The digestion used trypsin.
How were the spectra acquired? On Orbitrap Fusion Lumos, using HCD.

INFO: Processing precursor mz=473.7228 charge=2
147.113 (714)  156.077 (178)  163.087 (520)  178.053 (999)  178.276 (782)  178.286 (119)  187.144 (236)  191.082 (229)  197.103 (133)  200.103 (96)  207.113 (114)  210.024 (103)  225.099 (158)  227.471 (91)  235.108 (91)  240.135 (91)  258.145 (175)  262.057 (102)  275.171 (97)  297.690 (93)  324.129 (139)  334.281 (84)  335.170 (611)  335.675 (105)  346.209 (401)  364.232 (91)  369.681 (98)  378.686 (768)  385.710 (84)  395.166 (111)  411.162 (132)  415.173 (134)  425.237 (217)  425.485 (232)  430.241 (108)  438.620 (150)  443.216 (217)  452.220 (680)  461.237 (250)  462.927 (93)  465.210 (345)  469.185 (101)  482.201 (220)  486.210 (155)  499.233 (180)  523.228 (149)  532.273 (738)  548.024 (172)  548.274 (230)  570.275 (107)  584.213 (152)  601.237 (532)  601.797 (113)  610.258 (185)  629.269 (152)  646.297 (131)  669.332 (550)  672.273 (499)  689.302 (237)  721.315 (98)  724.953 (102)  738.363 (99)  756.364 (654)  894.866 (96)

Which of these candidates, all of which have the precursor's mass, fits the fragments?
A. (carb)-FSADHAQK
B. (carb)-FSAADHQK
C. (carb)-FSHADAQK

(carb)-FSHADAQK, candidate C.

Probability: 90%
Fragment assignments: 147.113 [y1], 163.087 [a1], 191.082 [b1], 197.103 [internal-SH-CO], 200.103 [internal-AQ], 225.099 [internal-SH], 258.145 [y2-NH3], 275.171 [y2], 324.129 [internal-HAD], 335.170 [y6^2], 346.209 [y3], 369.681 [y7-H2O^2], 378.686 [y7^2], 395.166 [internal-HADA], 411.162 [internal-SHAD], 415.173 [b3], 461.237 [y4], 465.210 [prec-NH3^2], 486.210 [b4], 532.273 [y5], 601.237 [b5], 669.332 [y6], 672.273 [b6], 756.364 [y7]